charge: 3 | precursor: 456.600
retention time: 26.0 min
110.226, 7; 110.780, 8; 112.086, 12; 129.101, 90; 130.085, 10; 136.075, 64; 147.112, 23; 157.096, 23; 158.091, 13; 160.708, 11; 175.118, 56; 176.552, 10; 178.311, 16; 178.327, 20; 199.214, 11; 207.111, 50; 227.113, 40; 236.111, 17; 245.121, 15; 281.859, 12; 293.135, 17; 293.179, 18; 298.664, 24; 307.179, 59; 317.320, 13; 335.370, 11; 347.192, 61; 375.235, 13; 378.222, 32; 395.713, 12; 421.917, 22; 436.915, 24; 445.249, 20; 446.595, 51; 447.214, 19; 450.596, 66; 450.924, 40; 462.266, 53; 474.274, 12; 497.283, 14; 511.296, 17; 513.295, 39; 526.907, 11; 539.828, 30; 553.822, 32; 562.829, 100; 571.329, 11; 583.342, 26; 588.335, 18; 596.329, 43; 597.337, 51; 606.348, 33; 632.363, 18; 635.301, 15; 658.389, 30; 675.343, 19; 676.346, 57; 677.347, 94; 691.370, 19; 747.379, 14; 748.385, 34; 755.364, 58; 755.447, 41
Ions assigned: 175.118 -> y1, 375.235 -> y3, 462.266 -> y4, 658.389 -> y6, 755.447 -> y7, 378.222 -> y7++, 513.295 -> y9++, 562.829 -> y10++, 307.179 -> b5++, 497.283 -> b9++, 553.822 -> b10++, 597.337 -> b11++, 158.091 -> y1-NH3, 245.121 -> y2-NH3, 632.363 -> y11-NH3++, 227.113 -> b2-NH3, 596.329 -> b5-NH3, 298.664 -> b5-NH3++, 347.192 -> b6-NH3++, 395.713 -> b7-NH3++, 588.335 -> b11-H2O++, 450.596 -> precursor-H2O+++, 450.924 -> precursor-NH3+++, 112.086 -> imm R-NH3
Top hit: SRVNRPPVSLSR - 0.99
PTMs: none; Order not shown by the fragments: S1-R2, N4-R5, P7-V8

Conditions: The study covers Yarrowia lipolytica and Rhodotorula toruloides. Sample conditions: strain: IFO0880; material: cells; method: label-free data-dependent acquisition, Orbitrap Fusion Lumos. Digestion of the proteins employed trypsin. Precursors were fragmented using HCD.